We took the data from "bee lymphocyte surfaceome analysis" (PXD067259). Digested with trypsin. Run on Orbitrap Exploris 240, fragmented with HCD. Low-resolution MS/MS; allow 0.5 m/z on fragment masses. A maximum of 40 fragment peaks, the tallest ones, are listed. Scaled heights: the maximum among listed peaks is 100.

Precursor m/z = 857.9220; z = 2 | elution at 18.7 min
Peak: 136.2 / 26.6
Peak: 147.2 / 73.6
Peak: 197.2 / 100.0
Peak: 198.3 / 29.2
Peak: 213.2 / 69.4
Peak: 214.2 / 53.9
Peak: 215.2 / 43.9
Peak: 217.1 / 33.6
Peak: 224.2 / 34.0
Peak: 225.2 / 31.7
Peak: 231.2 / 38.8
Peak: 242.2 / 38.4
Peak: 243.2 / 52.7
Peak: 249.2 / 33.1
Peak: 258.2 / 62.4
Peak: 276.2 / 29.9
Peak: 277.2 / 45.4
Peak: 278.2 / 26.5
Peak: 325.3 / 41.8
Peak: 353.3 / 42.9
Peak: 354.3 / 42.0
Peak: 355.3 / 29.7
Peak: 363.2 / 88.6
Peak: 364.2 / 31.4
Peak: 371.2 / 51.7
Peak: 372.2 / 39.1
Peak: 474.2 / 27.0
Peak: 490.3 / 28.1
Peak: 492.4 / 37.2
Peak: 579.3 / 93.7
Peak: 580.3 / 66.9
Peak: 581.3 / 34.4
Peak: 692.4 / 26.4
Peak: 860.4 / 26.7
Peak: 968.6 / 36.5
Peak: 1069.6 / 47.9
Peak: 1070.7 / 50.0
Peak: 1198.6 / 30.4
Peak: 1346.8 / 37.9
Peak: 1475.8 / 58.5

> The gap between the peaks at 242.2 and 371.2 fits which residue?
Peak-to-peak difference 129.0; matches glutamate (E), residue mass 129.0.

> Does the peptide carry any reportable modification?
The answer is no.

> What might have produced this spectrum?
KIEFETSSTISESEK
Probability correct: 0.99
Could also be: none close

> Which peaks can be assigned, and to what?
y1 = 147.2; b2-H2O = 224.2; b2 = 242.2; y2 = 276.2; b3-H2O = 353.3; y3 = 363.2; y3 isotope = 364.2; b3 = 371.2; y4-H2O = 474.2; a4 = 490.3; y4 = 492.4; y5 = 579.3; y6 = 692.4

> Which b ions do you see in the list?
b2 and b3.

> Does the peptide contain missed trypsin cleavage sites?
Uncut after K1; total 1.

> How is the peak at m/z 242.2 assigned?
The signal at m/z 242.2 corresponds to b2, namely the first 2 residues (KI), charge 1+.